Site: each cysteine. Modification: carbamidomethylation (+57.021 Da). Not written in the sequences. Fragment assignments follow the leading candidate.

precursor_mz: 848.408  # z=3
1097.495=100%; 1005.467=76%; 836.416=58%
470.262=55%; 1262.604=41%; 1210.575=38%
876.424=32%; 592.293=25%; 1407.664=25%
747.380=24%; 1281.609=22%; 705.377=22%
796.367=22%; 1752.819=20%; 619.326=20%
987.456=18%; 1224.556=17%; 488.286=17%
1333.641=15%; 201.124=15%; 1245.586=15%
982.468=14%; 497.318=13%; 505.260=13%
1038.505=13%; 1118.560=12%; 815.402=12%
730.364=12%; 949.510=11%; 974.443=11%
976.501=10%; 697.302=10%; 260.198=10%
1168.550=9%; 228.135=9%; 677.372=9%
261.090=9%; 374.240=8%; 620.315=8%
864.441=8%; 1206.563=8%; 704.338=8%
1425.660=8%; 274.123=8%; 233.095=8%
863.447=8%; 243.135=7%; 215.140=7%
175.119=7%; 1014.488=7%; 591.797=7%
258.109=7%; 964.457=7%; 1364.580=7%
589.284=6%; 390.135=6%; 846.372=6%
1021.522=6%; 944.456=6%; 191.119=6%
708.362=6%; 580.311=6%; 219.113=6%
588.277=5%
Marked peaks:
  260.198 y2+
  374.240 y3+
  488.286 y4+
  619.326 y5+
  747.380 y6+
  876.424 y7+
  1005.467 y8+
  1118.560 y9+
  1262.604 y11+
  1333.641 y12+
  261.090 b2+
  390.135 b3+
  697.302 b6+
  796.367 b7+
  982.468 b9+
  1097.495 b10+
  1210.575 b11+
  1281.609 b12+
  1425.660 b14+
  730.364 y6-NH3+
  987.456 y8-H2O+
  1245.586 y11-NH3+
  964.457 b9-H2O+
  1407.664 b14-H2O+
  704.338 b14-H2O++
  233.095 a2+
  201.124 int SL
  215.140 int EI-CO
  228.135 int NL
  243.135 int EI
  258.109 int EQ
Match: MEEIGHVSVDIAGSLEEQMNNLK - 99%
Modifications: none; Chemical formula: C106H175N29O39S2; Calculated mass: 2542.2043 Da; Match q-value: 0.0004; From protein: Actinin alpha 3b (actn3b, Q8AX99); Residues: 661-683; Species: Danio rerio; Measured neutral mass: 2542.202 Da

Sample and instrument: Origin (species): Danio rerio. Recorded for this sample: material: regenerating mandible tissue. Digestion was done with trypsin. What were the spectra measured on? Q Exactive HF. Multiply charged fragments may be listed at their singly charged m/z, since the data were charge-deconvoluted.